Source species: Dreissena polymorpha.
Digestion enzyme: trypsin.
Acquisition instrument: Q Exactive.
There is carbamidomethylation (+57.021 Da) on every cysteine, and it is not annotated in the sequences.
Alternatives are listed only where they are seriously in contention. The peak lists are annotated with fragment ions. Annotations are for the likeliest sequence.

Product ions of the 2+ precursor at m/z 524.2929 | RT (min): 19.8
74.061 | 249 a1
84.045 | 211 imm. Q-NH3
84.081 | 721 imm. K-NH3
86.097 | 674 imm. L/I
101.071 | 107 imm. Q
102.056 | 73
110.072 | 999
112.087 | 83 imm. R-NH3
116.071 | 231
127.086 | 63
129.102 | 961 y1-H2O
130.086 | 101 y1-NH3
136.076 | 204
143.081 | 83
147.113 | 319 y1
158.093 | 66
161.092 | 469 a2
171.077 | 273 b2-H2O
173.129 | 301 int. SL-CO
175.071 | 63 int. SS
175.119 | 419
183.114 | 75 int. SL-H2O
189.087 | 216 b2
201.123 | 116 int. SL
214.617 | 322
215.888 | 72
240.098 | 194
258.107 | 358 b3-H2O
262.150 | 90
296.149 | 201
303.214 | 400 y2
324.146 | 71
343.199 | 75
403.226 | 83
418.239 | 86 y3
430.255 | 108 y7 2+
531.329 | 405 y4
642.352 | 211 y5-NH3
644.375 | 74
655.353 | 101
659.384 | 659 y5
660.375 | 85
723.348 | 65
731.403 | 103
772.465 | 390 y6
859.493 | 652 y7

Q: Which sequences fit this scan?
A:
1. TSSLQLDRK 99%

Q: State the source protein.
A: Sema domain-containing protein (DPMN_000298, A0A9D4MFJ9), residues 1838 to 1846.